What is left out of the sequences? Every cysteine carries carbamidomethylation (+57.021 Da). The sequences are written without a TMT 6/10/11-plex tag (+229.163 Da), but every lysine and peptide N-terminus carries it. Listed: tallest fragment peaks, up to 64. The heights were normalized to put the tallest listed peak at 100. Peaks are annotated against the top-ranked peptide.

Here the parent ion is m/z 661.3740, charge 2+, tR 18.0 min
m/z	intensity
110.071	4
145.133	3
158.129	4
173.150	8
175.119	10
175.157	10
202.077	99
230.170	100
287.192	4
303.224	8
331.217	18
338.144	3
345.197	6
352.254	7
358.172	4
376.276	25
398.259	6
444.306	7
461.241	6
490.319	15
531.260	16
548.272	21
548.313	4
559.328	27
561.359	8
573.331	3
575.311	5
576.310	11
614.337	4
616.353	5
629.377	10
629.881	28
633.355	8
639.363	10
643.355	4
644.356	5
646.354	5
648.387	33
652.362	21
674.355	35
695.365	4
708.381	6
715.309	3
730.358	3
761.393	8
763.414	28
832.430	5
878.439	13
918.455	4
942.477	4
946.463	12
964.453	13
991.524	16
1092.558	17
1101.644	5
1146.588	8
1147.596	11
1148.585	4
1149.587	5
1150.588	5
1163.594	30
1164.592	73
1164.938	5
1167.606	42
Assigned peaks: 376.276 is y(1)+; 490.319 is y(2)+; 561.359 is y(3)+; 648.387 is y(4)+; 763.414 is y(5)+; 878.439 is y(6)+; 991.524 is y(7)+; 331.217 is b(1)+; 444.306 is b(2)+; 559.328 is b(3)+; 674.355 is b(4)+; 761.393 is b(5)+; 832.430 is b(6)+; 946.463 is b(7)+; 303.224 is a(1)+; 652.362 is precursor-H2O++; 230.170 is tag ion
First choice: TLDDSANK
Chance of being right: 99%
Runners-up: n/a
Modified residues: only the fixed ones
Molecular formula: C50[13C]8H98N12[15N]2O20
Matched intensity: 41%
Cleavages seen: 7 of 7
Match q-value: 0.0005
Neutral mass: 1320.733 Da
Order taken from the database: none

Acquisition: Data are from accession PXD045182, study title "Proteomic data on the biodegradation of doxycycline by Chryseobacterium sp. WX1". Sample source (organism): Chryseobacterium sp. P567. Recorded for this sample: strain: WX1; material: cells; time: 24 h; medium: doxycycline degradation medium. Protease: trypsin. For these measurements the instrument was Orbitrap Exploris 480 and fragmentation was done by HCD.